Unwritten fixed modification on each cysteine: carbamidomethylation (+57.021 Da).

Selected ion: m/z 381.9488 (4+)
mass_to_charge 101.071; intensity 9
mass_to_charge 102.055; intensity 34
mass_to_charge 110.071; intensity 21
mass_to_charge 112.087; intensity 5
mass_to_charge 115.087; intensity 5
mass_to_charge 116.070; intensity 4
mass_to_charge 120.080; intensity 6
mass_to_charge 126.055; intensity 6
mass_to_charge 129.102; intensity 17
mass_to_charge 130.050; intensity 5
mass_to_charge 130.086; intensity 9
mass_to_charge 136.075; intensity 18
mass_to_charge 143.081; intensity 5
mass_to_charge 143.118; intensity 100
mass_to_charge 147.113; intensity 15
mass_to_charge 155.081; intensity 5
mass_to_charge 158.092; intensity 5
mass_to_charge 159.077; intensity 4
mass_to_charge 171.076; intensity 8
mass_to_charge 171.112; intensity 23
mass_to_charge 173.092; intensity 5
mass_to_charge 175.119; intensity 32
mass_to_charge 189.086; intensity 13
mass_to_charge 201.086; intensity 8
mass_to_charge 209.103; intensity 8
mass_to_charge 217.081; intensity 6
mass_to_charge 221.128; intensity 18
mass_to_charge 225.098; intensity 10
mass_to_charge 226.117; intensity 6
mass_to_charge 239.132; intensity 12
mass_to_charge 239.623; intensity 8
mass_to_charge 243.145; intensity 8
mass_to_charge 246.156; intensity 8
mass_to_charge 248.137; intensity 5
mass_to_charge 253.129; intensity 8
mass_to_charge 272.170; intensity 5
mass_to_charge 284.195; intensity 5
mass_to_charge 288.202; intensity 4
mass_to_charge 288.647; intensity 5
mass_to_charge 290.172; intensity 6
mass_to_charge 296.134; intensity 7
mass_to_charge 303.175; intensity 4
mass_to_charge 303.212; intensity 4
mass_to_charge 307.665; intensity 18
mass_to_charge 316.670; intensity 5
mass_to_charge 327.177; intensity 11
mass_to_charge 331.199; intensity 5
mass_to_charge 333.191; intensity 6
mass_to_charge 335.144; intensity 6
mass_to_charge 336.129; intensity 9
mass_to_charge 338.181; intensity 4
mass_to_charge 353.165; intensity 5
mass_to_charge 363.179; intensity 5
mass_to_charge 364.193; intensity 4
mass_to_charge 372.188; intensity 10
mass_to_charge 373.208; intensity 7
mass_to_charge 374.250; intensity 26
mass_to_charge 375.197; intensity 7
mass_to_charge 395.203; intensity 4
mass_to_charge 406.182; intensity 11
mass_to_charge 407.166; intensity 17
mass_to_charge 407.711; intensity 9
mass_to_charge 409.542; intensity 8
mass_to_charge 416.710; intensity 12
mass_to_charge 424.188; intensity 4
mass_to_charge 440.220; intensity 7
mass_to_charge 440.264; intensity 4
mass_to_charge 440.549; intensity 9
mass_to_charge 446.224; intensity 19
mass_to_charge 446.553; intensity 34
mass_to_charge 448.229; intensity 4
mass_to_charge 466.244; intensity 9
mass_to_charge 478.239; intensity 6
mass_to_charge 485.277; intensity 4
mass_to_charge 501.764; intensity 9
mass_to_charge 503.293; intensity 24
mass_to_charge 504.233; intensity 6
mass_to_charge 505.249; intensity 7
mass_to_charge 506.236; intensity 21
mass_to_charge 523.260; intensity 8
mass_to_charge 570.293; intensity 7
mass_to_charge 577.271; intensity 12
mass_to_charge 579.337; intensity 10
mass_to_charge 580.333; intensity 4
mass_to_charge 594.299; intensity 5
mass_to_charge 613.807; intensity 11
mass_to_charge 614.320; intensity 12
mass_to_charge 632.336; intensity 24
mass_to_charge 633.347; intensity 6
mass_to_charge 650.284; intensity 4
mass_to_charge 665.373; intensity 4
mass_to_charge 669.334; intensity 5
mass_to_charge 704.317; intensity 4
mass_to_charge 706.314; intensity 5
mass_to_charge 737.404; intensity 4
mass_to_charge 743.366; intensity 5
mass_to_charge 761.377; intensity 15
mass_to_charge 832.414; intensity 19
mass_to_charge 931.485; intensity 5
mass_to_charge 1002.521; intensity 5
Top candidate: AVQSHAVAEEEARK, very strong, 99%
Elemental formula: C63H105N21O23
Theoretical neutral mass: 1523.7692 Da
Precursor error: -2.0 ppm
Source protein: MICOS complex subunit MIC60 (IMMT, Q16891)
Protein positions: 552-565
Species: Homo sapiens
Order not fixed by the main ion series: A1-V2
Peak assignments: 143.118 -> a_2, 102.055 -> immonium E, 374.250 -> y_3, 632.336 -> y_5, 503.293 -> y_4, 171.112 -> b_2, 506.236 -> b_5-NH3, 110.071 -> immonium H, 832.414 -> y_7, 307.665 -> y_5-H2O++, 129.102 -> y_1-H2O, 761.377 -> y_6, 147.113 -> y_1, 577.271 -> b_6-NH3, 416.710 -> y_7++, 614.320 -> y_5-H2O, 613.807 -> y_11++, 225.098 -> int SH, 372.188 -> y_6-H2O++, 501.764 -> y_9++, 130.086 -> y_1-NH3, 101.071 -> immonium Q, 466.244 -> y_8++, 253.129 -> b_5-H2O++, 523.260 -> b_5, 209.103 -> int HA, 243.145 -> y_4-H2O++, 201.086 -> int AE, 409.542 -> y_11+++, 505.249 -> b_5-H2O, 296.134 -> int SHA, 570.293 -> y_10++, 931.485 -> y_8, 1002.521 -> y_9, 173.092 -> int AE-CO, 316.670 -> y_5++, 743.366 -> y_6-H2O, 594.299 -> b_6, 288.647 -> b_6-H2O++, 112.087 -> immonium R-NH3, 395.203 -> int SHAV, 338.181 -> b_7-H2O++, 485.277 -> y_4-H2O, 303.212 -> y_2

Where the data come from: Taxon: Homo sapiens. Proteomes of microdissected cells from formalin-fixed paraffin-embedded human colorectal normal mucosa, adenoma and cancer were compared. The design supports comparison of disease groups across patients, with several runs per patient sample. Experimental condition: material: colorectal tissue, microdissected cells (FFPE); clinical group: normal mucosa. Fragmentation by HCD.